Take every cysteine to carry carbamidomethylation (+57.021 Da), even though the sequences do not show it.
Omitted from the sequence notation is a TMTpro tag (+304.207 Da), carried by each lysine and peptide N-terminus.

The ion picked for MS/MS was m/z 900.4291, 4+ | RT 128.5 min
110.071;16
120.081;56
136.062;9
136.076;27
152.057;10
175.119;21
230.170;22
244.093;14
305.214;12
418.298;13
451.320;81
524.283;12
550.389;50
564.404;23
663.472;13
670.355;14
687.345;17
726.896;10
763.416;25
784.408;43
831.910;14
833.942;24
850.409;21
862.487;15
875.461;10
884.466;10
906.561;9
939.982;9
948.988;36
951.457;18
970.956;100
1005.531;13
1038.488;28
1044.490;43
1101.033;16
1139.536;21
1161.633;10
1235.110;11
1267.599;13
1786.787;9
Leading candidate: LTEDVLADDRDDYDFLMQTSTYYYSVR (prob. 0.99)
Mods: only the fixed ones
Elemental formula: C153[13C]7H237N35[15N]2O55S
Calculated monoisotopic mass: 3597.6782 Da
Mass error: +2.5 ppm
Protein: Ryanodine receptor 2 (RYR2, Q92736)
Position in protein: 1405-1431
Neutral mass: 3597.687 Da
What each peak is: [(120.081, "F immonium"), (136.076, "Y immonium"), (175.119, "y1"), (305.214, "whole tag"), (418.298, "b1"), (524.283, "y4"), (687.345, "y5"), (763.416, "b4"), (831.910, "b12++"), (850.409, "y6"), (862.487, "b5"), (951.457, "y7"), (970.956, "b14++"), (1038.488, "y8"), (1044.490, "b15++"), (1101.033, "b16++"), (1139.536, "y9"), (1161.633, "b8"), (1267.599, "y10")]

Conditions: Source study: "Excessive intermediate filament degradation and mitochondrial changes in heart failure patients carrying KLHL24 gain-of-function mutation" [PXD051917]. The sample was prepared from Homo sapiens. Proteolysis was carried out with trypsin. Spectra were acquired by HCD fragmentation; the instrument was Orbitrap Exploris 480.